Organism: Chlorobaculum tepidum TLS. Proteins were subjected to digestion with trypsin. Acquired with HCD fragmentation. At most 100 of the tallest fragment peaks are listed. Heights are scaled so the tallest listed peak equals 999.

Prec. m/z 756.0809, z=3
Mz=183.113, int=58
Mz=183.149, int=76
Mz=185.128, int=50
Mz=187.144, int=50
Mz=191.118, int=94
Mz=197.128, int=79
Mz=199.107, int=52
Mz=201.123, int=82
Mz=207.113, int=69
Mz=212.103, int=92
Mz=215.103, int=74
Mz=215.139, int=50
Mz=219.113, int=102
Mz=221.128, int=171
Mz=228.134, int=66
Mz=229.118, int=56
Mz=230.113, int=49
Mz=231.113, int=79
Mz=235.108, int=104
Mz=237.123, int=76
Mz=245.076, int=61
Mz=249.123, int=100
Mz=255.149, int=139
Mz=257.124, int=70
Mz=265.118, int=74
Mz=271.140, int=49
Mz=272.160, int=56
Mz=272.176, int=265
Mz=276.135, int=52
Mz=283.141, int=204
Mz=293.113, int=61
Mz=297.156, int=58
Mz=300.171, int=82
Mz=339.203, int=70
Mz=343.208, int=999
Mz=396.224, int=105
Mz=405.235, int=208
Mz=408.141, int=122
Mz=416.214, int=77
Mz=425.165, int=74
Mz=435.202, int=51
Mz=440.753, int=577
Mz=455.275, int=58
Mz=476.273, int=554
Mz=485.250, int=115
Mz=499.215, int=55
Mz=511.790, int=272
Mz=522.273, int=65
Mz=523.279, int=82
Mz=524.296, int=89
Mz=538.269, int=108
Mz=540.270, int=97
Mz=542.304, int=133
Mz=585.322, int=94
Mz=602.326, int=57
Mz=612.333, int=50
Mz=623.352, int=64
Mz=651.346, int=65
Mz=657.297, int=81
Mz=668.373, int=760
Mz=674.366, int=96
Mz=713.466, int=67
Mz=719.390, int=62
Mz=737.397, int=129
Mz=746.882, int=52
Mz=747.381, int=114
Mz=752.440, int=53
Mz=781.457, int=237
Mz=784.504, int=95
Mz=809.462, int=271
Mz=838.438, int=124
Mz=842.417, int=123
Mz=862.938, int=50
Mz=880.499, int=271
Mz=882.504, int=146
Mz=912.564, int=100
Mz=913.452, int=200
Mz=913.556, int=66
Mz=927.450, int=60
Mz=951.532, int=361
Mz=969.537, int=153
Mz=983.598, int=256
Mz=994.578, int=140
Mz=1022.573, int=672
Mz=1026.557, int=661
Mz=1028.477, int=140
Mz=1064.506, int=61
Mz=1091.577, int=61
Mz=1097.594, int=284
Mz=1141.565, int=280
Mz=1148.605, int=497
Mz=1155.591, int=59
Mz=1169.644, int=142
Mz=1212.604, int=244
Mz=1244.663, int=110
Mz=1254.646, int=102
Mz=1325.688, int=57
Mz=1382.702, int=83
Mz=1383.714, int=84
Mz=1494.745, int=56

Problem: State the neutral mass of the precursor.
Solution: Applying (m/z − 1.00728) × 3 yields 2265.221 Da.

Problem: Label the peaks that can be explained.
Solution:
m/z 343.208: y3
m/z 668.373: y6
m/z 781.457: y7
m/z 882.504: y8
m/z 969.537: y9
m/z 1026.557: y10
m/z 1097.594: y11
m/z 1244.663: y12
m/z 455.275: b4
m/z 542.304: b5
m/z 752.440: b7
m/z 809.462: b8
m/z 405.235: b8++
m/z 880.499: b9
m/z 440.753: b9++
m/z 951.532: b10
m/z 476.273: b10++
m/z 1022.573: b11
m/z 511.790: b11++
m/z 1169.644: b12
m/z 585.322: b12++
m/z 651.346: y6-NH3
m/z 524.296: b5-H2O
m/z 612.333: b13-NH3++
m/z 994.578: a11
m/z 183.113: int(IS-H2O)
m/z 187.144: int(TL-CO)
m/z 191.118: int(AF-CO)
m/z 197.128: int(TL-H2O)
m/z 201.123: int(IS)
m/z 215.139: int(TL)
m/z 219.113: int(AF)
m/z 228.134: int(NI)
m/z 229.118: int(LD)
m/z 271.140: int(GAAA)
m/z 276.135: int(FAG)
m/z 339.203: int(PLGA)

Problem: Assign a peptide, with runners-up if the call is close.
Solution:
1. RANISPLGAAAFAGSTLPLDPAR (0.99)
Looks chimeric with: FTYEDVQQILDAGKGDYFR/3 at m/z 755.70, with b2 249.123, y3 485.250, y5 657.297, y7 842.417, y8 913.452, y9 1028.477, y10 1141.565, y11 1254.646, y12 1382.702